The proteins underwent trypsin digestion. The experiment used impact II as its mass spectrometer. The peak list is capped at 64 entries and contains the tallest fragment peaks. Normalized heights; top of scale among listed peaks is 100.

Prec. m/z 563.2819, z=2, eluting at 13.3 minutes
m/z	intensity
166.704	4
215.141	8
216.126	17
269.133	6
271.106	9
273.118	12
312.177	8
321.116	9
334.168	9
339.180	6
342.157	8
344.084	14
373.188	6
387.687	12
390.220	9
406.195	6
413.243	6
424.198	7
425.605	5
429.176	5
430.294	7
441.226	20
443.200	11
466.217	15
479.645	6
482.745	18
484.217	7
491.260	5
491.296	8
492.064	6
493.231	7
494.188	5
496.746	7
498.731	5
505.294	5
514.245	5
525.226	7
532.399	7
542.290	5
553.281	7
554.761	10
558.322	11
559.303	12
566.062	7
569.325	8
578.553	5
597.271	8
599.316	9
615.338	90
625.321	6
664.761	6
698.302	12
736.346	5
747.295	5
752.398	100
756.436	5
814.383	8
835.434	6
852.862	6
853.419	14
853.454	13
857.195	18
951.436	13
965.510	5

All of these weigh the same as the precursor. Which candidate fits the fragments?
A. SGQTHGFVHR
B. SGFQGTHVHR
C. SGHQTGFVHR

Answer: A
Matched fragment ions of the b and y series: 9 for A, 4 for B and 6 for C.

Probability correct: 99%
Annotation:
y2	312.18
y4	558.32
y5	615.34
y6	752.40
y7	853.45
y8++	491.26
b3	273.12
b8	814.38
b9	951.44
y7-H2O	835.43
y8-NH3++	482.75
b7-NH3	698.30
prec-NH3++	554.76
int HGF	342.16
int GQTH	424.20
int HGFV	441.23